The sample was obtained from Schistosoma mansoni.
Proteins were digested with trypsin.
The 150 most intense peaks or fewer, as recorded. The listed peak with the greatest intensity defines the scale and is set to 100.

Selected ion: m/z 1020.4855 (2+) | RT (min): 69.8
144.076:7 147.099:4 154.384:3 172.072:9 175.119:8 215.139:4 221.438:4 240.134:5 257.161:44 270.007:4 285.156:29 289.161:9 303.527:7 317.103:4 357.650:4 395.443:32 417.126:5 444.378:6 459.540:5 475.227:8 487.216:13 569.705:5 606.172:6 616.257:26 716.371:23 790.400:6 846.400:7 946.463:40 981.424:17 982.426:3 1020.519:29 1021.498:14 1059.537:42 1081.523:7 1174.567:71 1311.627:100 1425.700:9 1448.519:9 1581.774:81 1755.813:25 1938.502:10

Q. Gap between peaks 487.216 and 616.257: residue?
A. They sit 129.041 apart, and that matches glutamate (E) (residue mass 129.043).

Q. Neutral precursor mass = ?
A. Using (m/z − 1.00728) × 2, the mass is 2038.956 Da.

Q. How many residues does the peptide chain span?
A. Length: 18 residues.

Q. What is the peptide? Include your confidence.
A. (cam)-NLSDEIHDLTEQLGEGGR, 0.90

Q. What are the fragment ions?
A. 1311.63 [y12] | 1174.57 [y11] | 257.16 [a2] | 1059.54 [y10] | 946.46 [y9] | 285.16 [b2] | 616.26 [b5] | 1755.81 [y16] | 716.37 [y7] | 981.42 [b8] | 487.22 [b4] | 172.07 [b1] | 289.16 [y3] | 475.23 [y5] | 175.12 [y1] | 144.08 [a1] | 215.14 [int LT] | 982.43 [b8 M+1]